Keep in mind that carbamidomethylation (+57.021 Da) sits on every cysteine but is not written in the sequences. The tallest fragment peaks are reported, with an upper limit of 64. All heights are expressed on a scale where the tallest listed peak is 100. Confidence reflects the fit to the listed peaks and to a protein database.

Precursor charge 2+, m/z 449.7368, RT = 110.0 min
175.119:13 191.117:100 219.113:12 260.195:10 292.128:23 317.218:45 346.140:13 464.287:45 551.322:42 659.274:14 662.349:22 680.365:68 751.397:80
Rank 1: FAESFGLK
Assignment confidence: 0.99
Competing matches: n/a
PTMs: none
Share of listed intensity explained: 92%
Bond coverage: 6 of 7
Stretches of unproven order: L7-K8
Annotation:
a2	191.117
b2	219.113
y2	260.195
int(SFG)	292.128
y3	317.218
y4	464.287
y5	551.322
y6-H2O	662.349
y6	680.365
y7	751.397

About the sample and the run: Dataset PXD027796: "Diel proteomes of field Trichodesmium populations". Proteolytic enzyme: trypsin. MS/MS acquired on Q Exactive HF.